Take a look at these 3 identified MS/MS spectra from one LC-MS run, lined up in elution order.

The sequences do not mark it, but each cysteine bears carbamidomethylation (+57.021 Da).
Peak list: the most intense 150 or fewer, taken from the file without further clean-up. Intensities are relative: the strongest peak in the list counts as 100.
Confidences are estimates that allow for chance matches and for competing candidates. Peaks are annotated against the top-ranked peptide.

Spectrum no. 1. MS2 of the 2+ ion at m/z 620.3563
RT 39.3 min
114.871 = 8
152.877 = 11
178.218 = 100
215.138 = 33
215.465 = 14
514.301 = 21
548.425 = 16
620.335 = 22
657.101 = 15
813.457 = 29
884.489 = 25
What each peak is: 514.30 [y5+]; 813.46 [y7+ +GK(gg)]; 884.49 [y8+ +A]; 215.14 [a2+]
Ranking:
- EILAGK(gg)PAAQK (strong, 90%)
Molecular formula: C54H94N16O17; Error: -0.2 ppm

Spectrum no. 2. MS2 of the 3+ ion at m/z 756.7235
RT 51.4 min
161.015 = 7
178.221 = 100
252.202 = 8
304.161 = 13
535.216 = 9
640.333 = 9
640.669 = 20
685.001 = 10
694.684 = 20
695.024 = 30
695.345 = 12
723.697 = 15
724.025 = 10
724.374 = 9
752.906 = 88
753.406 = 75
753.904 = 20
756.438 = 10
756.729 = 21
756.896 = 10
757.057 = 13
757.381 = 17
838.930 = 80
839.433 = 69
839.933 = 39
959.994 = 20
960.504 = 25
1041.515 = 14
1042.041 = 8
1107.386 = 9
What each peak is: 304.16 [y2+ +ER]; 752.91 [y12++]; 838.93 [y14++ +GD]; 959.99 [y15++ +K(gg)]; 640.33 [y15+++]; 723.70 [y17+++ +SY]; 640.67 [y15+++ M+1]; 724.03 [y17+++ M+1]; 753.41 [y12++ M+1]; 753.90 [y12++ M+2]; 839.43 [y14++ M+1]; 839.93 [y14++ M+2]; 960.50 [y15++ M+1]
Ranking:
- VSYK(gg)GDPIVQHRPMLEER (strong, 90%)
Molecular formula: C98H158N30O30S; Error: +0.3 ppm

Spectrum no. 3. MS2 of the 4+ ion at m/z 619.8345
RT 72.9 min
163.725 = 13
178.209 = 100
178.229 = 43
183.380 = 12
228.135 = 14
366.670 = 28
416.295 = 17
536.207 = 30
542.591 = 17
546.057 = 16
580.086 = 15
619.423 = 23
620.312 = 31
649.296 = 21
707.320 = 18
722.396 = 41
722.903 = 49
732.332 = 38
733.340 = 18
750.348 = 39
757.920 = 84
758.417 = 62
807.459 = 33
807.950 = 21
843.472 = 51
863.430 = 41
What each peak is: 843.47 [y6+]; 722.40 [y12++]; 757.92 [y13++ +A]; 807.46 [y14++ +V]; 536.21 [b5+]; 649.30 [b6+ +L]; 750.35 [b7+ +T]; 863.43 [b8+ +L]; 732.33 [b7-H2O+]; 366.67 [b7-H2O++]; 228.14 [int VAG]; 722.90 [y12++ M+1]; 733.34 [b7-H2O+ M+1]; 758.42 [y13++ M+1]
Ranking:
- HDDPALTLVAGLTSNKPTDK(gg)LR (strong, 85%)
- HDDPALTLVAGLTSNK(gg)PTDKLR (very weak, 5%)
The fragments leave the site open.
Molecular formula: C106H178N32O36; Error: +0.3 ppm

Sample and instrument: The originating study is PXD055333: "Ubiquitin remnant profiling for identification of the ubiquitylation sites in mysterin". The analysed material came from Homo sapiens. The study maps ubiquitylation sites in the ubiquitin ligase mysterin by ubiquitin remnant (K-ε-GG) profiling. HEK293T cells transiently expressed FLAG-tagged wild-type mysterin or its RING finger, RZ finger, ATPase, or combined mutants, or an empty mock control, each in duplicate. HEK293T lysates trypsin-digested; K-ε-GG ubiquitin remnant peptides enriched (PTMScan kit); EASY-nLC 1200 C18 120-min gradient; Orbitrap Fusion Lumos DDA, HCD 30%. Experimental condition: strain: HEK293T; material: cells; genotype: mysterin ATPase mutant (K2426A/K2775A) overexpression; extract: K-ε-GG ubiquitin remnant peptide enrichment. The proteins had been digested by trypsin. The instrument was Orbitrap Fusion Lumos, and the fragmentation method was HCD.